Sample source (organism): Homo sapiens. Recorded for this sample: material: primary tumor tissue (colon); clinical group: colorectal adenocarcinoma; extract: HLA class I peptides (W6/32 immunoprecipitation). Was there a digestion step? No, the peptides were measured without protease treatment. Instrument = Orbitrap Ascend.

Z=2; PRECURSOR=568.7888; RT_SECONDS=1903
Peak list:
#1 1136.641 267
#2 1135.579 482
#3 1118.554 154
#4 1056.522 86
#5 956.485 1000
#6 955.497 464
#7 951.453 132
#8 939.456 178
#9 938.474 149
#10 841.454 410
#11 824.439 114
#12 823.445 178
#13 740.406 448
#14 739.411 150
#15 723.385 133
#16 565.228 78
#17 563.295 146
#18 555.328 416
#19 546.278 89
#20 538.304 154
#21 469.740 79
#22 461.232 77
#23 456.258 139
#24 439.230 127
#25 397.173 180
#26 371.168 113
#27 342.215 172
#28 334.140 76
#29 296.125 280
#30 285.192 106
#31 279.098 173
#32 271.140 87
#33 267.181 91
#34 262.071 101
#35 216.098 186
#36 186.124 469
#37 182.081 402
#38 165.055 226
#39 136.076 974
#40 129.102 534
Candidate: GKVGNVGQTNY
Estimated confidence: 99%
Modified residues: none; Formula: C48H77N15O17; Calculated mass: 1135.5622 Da; Precursor error: +0.8 ppm; Backbone bonds with an ion: 8 of 10; Measured neutral mass: 1135.563 Da; Order taken from the database: G1-K2, G7-Q8
Annotation: immonium Y (136.076), y1 (182.081), b2 (186.124), internal TN (216.098), b3-18 (267.181), internal VGN (271.140), y2-17 (279.098), b3 (285.192), y2 (296.125), b4 (342.215), y3 (397.173), b5-17 (439.230), b5 (456.258), b10-17^2 (469.740), b6-17 (538.304), b6 (555.328), y5-17 (565.228), b8-17 (723.385), b8 (740.406), b9-18 (823.445), b9 (841.454), b10-17 (938.474), y9 (951.453), b10 (955.497)